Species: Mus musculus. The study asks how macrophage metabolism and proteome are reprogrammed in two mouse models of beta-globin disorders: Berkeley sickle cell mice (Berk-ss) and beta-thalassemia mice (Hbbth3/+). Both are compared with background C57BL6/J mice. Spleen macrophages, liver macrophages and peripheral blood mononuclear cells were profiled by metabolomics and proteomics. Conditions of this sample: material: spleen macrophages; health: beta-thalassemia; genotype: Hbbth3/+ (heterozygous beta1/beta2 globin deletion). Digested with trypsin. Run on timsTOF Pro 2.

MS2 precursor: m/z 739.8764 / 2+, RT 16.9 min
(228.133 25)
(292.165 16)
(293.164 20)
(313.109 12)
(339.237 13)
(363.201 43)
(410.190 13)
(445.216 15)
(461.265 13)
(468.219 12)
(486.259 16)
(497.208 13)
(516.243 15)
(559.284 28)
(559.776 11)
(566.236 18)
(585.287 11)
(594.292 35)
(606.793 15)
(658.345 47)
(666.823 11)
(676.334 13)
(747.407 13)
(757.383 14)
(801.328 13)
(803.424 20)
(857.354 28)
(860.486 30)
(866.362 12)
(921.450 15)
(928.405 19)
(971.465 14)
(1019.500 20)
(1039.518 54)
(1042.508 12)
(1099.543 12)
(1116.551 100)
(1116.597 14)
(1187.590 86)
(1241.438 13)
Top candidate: YKAPTDHC[Carbamidomethyl]FVLK (prob. 0.99)
Mods: carbamidomethylation on C8; Precursor error: -0.4 ppm; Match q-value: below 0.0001; Measured neutral mass: 1477.738 Da; Order not shown by the fragments: T5-D6, H7-L11
What each peak is: 292.17 = b2, 363.20 = b3, 585.29 = y10-H2O^2, 594.29 = y10^2, 658.35 = y11^2, 666.82 = b11^2, 676.33 = b6, 803.42 = y6, 1019.50 = y8, 1116.55 = y9, 1187.59 = y10